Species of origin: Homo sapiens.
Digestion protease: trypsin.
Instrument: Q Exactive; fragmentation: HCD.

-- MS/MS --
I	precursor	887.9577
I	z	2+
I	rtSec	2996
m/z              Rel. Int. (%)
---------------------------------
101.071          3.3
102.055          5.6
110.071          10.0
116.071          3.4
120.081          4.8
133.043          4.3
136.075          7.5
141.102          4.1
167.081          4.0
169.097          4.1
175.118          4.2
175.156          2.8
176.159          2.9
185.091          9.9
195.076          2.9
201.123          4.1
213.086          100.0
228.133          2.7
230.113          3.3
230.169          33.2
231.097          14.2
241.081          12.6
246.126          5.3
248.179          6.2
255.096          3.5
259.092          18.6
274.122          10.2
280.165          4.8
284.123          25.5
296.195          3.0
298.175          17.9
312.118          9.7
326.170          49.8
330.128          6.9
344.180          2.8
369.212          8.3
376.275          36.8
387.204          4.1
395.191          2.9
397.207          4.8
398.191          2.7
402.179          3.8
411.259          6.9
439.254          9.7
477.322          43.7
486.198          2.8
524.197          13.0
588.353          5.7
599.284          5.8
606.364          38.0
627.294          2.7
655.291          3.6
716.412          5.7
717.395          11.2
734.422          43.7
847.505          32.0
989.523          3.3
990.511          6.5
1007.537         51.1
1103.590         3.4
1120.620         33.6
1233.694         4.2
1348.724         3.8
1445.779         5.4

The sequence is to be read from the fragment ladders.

The 2+ precursor at m/z 887.9577 corresponds to a neutral mass of 1773.901 Da.

Starting from water plus a proton (19.018), the y series reads from the C-terminus:
y1 376.275: +357.257 = K(+229.16)
y2 477.322: +101.047 = T
y3 606.364: +129.042 = E
y4 734.422: +128.058 = Q
y5 847.505: +113.083 = L/I
y6 1007.537: +160.032 = C(+57.02)
y7 1120.620: +113.083 = L/I
y8 1233.694: +113.074 = L/I
y9 1348.724: +115.030 = D
y10 1445.779: +97.055 = P
From the last y ion up to MH+: 329.13 = unidentified residues

Starting from a proton (1.007), the b series reads from the N-terminus:
b2 259.092: +258.085 = a mass that would fit E + E
b3 330.128: +71.036 = A
b(n) 655.291: +325.163 = unidentified residues

Result: (258.085 Da)APDLLC(cam)LQETK(tmt), incomplete where a mass is shown. Any L could be I.

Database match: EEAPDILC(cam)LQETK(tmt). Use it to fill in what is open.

EE weighs 258.085, for the gap of 258.085.
Whole peptide: calculated 1773.902 Da, measured 1773.901.

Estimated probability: 99%
Assignments:
m/z 101.071: Q immonium
m/z 102.055: a_1
m/z 133.043: C(cam) immonium
m/z 141.102: int AP-CO
m/z 169.097: int AP
m/z 185.091: int PD-CO
m/z 213.086: int PD
m/z 230.169: cleaved tag
m/z 231.097: a_2
m/z 241.081: b_2-H2O
m/z 246.126: int LC(cam)-CO
m/z 259.092: b_2
m/z 274.122: int LC(cam)
m/z 284.123: int APD
m/z 312.118: b_3-H2O
m/z 326.170: int PDI
m/z 330.128: b_3
m/z 376.275: y_1
m/z 387.204: int ILC(cam)
m/z 397.207: int APDI
m/z 402.179: int C(cam)LQ
m/z 439.254: int PDIL
m/z 477.322: y_2
m/z 524.197: b_5-H2O
m/z 588.353: y_3-H2O
m/z 599.284: int PDILC(cam)
m/z 606.364: y_3
m/z 627.294: a_6
m/z 655.291: b_6
m/z 716.412: y_4-H2O
m/z 717.395: y_4-NH3
m/z 734.422: y_4
m/z 847.505: y_5
m/z 989.523: y_6-H2O
m/z 990.511: y_6-NH3
m/z 1007.537: y_6
m/z 1103.590: y_7-NH3
m/z 1120.620: y_7
m/z 1233.694: y_8
m/z 1348.724: y_9
m/z 1445.779: y_10